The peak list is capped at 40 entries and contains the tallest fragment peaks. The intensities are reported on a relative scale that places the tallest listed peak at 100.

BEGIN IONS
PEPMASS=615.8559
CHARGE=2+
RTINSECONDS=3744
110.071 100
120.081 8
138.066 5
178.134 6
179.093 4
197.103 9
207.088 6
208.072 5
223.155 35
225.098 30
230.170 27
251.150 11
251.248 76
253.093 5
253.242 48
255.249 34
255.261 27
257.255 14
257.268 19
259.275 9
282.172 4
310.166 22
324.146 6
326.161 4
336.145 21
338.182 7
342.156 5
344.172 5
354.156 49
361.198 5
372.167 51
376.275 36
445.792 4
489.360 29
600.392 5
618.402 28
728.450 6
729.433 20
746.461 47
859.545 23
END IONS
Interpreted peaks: y1 (376.275), y2 (489.360), y3 (618.402), y4 (746.461), y5 (859.545), b3 (372.167), y3-H2O (600.392), y4-H2O (728.450), y4-NH3 (729.433), b3-H2O (354.156), a3 (344.172), int(SH-CO) (197.103), int(SH-H2O) (207.088), int(HI-CO) (223.155), int(SH) (225.098), int(HI) (251.150), int(SHI) (338.182), Imm-H (110.071), Imm-F (120.081), cleaved tag (230.170)
Leading candidate: FSHIQELK[+229.1629] (confidence 99%)
Modified residues: a TMT 6/10/11-plex tag on K8 | Formula: C54[13C]4H92N13[15N]O15 | Share of listed intensity explained: 63% | Bonds covered: 5 of 7 | Protein's organism: Cyprinodon variegatus | Residues the ladder does not order: F1-H3

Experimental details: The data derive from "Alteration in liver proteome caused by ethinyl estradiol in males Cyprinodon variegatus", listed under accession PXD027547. The sample derives from Cyprinodon variegatus. Experimental condition: run type: fraction series; material: liver; sex: male; TMT mix: 5 ethinyl estradiol 100 ng/L pools and 5 solvent control (DMSO) pools; time: 7 days exposure. Protein digestion was performed with trypsin. Instrument for these spectra: LTQ Orbitrap Elite.